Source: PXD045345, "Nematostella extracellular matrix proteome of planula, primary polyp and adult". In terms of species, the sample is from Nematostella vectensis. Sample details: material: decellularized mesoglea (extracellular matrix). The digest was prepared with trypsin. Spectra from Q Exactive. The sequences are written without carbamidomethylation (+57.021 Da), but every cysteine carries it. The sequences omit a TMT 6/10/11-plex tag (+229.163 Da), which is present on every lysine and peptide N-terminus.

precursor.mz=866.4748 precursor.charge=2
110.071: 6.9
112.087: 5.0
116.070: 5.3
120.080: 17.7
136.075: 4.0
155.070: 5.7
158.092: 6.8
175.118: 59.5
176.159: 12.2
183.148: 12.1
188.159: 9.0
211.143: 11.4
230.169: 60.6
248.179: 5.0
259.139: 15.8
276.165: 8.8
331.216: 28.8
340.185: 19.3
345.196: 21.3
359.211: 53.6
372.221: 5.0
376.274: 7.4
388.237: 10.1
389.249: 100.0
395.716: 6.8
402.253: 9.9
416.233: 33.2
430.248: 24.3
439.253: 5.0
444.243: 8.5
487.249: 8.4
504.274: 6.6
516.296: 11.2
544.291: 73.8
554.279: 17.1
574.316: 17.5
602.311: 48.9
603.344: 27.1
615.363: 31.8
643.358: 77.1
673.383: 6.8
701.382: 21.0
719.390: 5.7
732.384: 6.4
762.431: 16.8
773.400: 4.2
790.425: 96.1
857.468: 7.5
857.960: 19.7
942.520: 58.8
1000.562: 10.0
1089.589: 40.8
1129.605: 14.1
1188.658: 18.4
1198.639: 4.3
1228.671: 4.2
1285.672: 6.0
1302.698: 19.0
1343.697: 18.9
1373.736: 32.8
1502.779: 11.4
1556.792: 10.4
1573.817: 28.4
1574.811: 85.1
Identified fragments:
175.118  y1 +R
276.165  y2 +T
389.249  y3 +L
504.274  y4 +D
603.344  y5 +V
732.384  y6 +E
942.520  y8 +PI
1089.589  y9 +F
1188.658  y10 +V
1302.698  y11 +N
1373.736  y12 +A
359.211  b1 +E
430.248  b2 +A
544.291  b3 +N
643.358  b4 +V
790.425  b5 +F
1000.562  b7 +PI
1129.605  b8 +E
1228.671  b9 +V
1343.697  b10 +D
158.092  y1-NH3
259.139  y2-NH3
372.221  y3-NH3
487.249  y4-NH3
1285.672  y11-NH3
773.400  b5-NH3
331.216  a1
402.253  a2
516.296  a3
615.363  a4
762.431  a5
857.468  p-H2O++
857.960  p-NH3++
183.148  int PI-CO
211.143  int PI
340.185  int PIE
439.253  int PIEV
554.279  int PIEVD
112.087  immonium R-NH3
120.080  immonium F
230.169  whole tag
Peptide call: EANVFPIEVDLTR
Estimated confidence: almost certain
Modifications: only the fixed ones
Mass error: -3.2 ppm
Matched intensity: 74%
Bond coverage: 11 of 12
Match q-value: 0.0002
Source protein: PRKCA-binding protein (NEMVEDRAFT_v1g235323, A7SDZ2)
Taxon: Nematostella vectensis
Precursor neutral mass: 1730.935 Da